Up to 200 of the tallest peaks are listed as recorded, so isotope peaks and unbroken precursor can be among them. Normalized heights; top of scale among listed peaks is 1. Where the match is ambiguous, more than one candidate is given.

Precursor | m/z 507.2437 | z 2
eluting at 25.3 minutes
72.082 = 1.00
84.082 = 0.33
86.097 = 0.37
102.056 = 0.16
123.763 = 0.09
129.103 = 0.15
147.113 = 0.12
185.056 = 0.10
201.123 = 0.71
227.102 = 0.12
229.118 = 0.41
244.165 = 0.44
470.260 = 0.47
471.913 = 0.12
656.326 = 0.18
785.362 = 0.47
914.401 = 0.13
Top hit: VEEGEPEPK (confidence 0.99)
Mods: none
Monoisotopic mass: 1012.4713 Da
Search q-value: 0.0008
Measured neutral mass: 1012.473 Da
Peptide ends: one end was not made by the enzyme
Residues the ladder does not order: G4-E5, P6-E7
Explained peaks:
147.113 → y_1
244.165 → y_2
470.260 → y_4
656.326 → y_6
785.362 → y_7
914.401 → y_8
229.118 → b_2
129.103 → y_1-H2O
201.123 → a_2
227.102 → internal EP
72.082 → Imm-V
84.082 → Imm-K-NH3
102.056 → Imm-E

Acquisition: enzyme=trypsin. The instrument used was Q Exactive Plus.